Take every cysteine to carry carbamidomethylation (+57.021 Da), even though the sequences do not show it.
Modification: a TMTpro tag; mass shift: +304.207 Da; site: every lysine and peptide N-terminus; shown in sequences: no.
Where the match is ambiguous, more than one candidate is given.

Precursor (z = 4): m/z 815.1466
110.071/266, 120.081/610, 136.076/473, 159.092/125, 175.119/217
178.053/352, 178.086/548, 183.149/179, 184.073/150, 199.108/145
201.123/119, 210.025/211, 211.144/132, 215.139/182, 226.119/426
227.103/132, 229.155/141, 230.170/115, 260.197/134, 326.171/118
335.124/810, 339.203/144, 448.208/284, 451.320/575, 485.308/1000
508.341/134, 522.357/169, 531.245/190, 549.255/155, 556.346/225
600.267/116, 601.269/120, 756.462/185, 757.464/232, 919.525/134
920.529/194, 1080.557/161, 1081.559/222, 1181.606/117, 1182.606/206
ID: ETLNQLQSLQNSLECAMETTEEQTR [weak]
Neutral mass: 3256.557 Da
Annotation: 175.119: y1

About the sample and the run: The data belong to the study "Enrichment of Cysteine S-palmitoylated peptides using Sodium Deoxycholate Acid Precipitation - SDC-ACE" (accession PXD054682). The study's record names Acyrthosiphon pisum and Mus musculus. Enzymatic digestion was performed using trypsin. Ions fragmented via HCD.